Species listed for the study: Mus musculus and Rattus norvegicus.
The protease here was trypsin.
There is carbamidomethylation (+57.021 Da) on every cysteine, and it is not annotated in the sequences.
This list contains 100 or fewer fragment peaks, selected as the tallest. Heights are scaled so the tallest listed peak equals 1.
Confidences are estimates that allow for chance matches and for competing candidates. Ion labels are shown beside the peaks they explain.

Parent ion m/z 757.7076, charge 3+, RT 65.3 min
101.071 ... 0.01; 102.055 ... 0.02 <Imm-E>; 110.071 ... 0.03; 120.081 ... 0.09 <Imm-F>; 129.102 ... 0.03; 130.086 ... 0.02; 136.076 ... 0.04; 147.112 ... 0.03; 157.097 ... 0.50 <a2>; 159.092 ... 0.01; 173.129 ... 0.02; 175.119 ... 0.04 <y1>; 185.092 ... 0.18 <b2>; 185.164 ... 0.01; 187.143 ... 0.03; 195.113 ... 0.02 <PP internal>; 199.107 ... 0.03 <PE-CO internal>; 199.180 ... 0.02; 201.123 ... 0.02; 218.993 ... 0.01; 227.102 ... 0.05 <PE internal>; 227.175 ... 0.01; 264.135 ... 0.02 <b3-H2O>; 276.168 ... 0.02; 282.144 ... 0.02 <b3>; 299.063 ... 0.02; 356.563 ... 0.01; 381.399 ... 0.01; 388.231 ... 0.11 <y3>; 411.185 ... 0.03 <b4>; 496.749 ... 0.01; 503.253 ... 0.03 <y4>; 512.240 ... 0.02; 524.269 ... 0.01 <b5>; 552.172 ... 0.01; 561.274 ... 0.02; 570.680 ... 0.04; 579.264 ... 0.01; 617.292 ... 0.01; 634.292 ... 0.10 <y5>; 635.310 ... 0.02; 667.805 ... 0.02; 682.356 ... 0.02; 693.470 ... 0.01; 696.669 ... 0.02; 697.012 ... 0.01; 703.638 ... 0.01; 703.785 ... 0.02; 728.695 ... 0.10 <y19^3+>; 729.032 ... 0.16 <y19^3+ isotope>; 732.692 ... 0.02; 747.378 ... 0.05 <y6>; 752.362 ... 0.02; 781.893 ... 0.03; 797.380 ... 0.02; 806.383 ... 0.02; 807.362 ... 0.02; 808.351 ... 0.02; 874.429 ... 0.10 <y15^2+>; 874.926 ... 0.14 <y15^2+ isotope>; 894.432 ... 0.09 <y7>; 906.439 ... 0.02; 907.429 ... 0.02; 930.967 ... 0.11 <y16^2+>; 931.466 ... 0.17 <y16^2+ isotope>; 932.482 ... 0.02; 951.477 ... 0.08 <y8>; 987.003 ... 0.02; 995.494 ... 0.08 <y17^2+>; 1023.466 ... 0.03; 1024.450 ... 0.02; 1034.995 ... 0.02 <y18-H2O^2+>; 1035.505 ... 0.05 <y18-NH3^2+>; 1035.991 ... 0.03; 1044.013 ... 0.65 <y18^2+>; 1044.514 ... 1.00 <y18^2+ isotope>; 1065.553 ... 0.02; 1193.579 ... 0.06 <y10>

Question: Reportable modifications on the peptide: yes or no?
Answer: The answer is no.

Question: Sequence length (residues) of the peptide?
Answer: A total of 20 residues.

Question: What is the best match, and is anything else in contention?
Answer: SPPELGERPDEIGFIMDNVR (0.99)